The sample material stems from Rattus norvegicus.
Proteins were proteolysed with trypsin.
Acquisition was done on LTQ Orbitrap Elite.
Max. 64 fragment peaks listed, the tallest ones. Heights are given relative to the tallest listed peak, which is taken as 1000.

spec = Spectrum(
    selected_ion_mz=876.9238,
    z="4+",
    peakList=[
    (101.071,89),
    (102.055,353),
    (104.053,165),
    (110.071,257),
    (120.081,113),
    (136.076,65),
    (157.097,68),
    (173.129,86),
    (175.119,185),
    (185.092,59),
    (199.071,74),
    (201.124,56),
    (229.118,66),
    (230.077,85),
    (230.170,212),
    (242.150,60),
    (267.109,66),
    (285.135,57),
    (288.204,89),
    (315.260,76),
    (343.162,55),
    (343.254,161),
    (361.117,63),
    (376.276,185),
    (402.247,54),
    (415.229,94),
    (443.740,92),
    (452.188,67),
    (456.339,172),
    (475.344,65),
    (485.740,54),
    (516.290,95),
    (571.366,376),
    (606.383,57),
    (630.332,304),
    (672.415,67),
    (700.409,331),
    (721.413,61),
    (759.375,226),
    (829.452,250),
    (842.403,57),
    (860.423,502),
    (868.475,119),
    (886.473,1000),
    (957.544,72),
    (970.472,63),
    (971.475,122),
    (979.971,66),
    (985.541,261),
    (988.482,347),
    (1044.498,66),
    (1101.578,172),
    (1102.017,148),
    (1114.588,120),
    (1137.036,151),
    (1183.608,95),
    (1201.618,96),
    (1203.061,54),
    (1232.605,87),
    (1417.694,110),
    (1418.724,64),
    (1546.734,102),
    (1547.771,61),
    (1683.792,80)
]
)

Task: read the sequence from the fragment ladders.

The 4+ precursor at m/z 876.9238 corresponds to a neutral mass of 3503.666 Da.

From the C-terminus, the y series, with water plus one proton (19.018) as its origin:
y1 175.119: +156.101 = R
y2 288.204: +113.085 = L/I
y3 402.247: +114.043 = N
y4 516.290: +114.043 = N
y5 630.332: +114.042 = N
y6 759.375: +129.043 = E
y7 860.423: +101.048 = T
y8 988.482: +128.059 = Q
y10 1232.605: +244.123 = possibly F + P, or L/I + M (order not shown)
y12 1417.694: +185.089 = possibly A + N, or G + Q (order not shown)
y13 1546.734: +129.040 = E
y14 1683.792: +137.058 = H
Interval from the last y ion to the full peptide (MH+): 1820.88 = a stretch of undetermined residues

From a start of one proton (1.007), the b ions read from the N-terminal end:
b1 343.254: +342.247 = L/I with the terminal +229.16
b2 456.339: +113.085 = L/I
b3 571.366: +115.027 = D
b4 700.409: +129.043 = E
b5 829.452: +129.043 = E
b6 886.473: +57.021 = G
b7 985.541: +99.068 = V
b8 1114.588: +129.047 = E
b9 1201.618: +87.030 = S

Between the cleavages of b 1201.618 and y 1683.792, by the precursor mass: 620.27 = a stretch of undetermined residues

Result: (tmt)-LLDEEGVES(620.27 Da)HE(185.089 Da)(244.123 Da)QTENNNLR, incomplete where a mass is shown. Mass does not tell L from I, so L stands for either.

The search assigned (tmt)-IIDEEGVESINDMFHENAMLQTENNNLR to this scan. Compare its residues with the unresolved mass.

620.27 Da is INDMF, whose residues add up to 620.263.
185.089 Da is NA, whose residues add up to 185.080.
244.123 Da is ML, whose residues add up to 244.125.
Total: 3503.650 Da calculated, 3503.666 Da from the precursor.

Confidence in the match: 0.99
What each peak is: 101.07 is imm(Q) | 102.06 is imm(E) | 104.05 is imm(M) | 110.07 is imm(H) | 120.08 is imm(F) | 157.10 is GV internal | 173.13 is SI-28 internal | 175.12 is y1 | 201.12 is SI internal | 229.12 is ID internal | 230.08 is ND internal | 230.17 is cleaved tag | 242.15 is LQ internal | 267.11 is HE internal | 285.14 is FH internal | 288.20 is y2 | 315.26 is a1 | 343.16 is IND internal | 343.25 is b1 | 361.12 is NDM internal | 402.25 is y3 | 452.19 is HENA internal | 456.34 is b2 | 485.74 is y8-18^2 | 516.29 is y4 | 571.37 is b3 | 630.33 is y5 | 672.42 is a4 | 700.41 is b4 | 759.38 is y6 | 829.45 is b5 | 842.40 is y14^2 | 860.42 is y7 | 886.47 is b6 | 957.54 is a7 | 970.47 is y8-18 | 979.97 is b15^2 | 985.54 is b7 | 988.48 is y8 | 1044.50 is b16^2 | 1114.59 is b8 | 1137.04 is b18^2 | 1183.61 is b9-18 | 1201.62 is b9 | 1232.61 is y10 | 1417.69 is y12 | 1546.73 is y13 | 1683.79 is y14